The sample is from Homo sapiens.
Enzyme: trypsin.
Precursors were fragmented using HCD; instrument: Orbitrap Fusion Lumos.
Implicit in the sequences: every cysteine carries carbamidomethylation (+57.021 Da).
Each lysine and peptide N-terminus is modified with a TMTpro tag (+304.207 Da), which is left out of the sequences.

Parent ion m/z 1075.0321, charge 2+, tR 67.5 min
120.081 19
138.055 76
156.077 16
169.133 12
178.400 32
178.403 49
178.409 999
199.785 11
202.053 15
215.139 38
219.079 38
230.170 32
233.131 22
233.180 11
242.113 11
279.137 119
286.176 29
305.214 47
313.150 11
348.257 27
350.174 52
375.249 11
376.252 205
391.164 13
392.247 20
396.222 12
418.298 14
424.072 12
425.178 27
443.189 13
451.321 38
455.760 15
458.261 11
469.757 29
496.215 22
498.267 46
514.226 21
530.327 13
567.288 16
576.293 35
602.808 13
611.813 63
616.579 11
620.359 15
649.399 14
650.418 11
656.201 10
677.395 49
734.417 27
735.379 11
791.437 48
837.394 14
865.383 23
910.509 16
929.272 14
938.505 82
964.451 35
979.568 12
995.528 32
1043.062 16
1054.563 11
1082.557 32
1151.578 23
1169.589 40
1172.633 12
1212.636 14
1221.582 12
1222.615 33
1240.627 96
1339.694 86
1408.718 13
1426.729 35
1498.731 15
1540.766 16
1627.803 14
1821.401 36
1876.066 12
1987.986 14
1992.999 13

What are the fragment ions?
279.137 → y2+
350.174 → y3+
376.252 → b1+
530.327 → b3+
677.395 → b4+
734.417 → b5+
791.437 → b6+
938.505 → b7+
995.528 → b8+
1082.557 → b9+
1169.589 → b10+
1240.627 → b11+
1339.694 → b12+
1426.729 → b13+
1540.766 → b15+
1627.803 → b16+
215.139 → y2-CH4SO+
286.176 → y3-CH4SO+
458.261 → y5-CH4SO+
1151.578 → b10-H2O+
1222.615 → b11-H2O+
1408.718 → b13-H2O+
348.257 → a1+
649.399 → a4+
910.509 → a7+
1054.563 → a9+
1212.636 → a11+
391.164 → int TAAM[+15.9949]
120.081 → immonium F
305.214 → cleaved tag

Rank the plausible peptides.
#1 APGFGGFGSSAVSGGSTAAM[+15.9949]I	0.99

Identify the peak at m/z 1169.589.
You are looking at b10+ at m/z 1169.589, which corresponds to the first 10 residues (APGFGGFGSS), charge 1+.

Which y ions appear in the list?
y2 and y3.

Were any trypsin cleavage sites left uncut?
None present.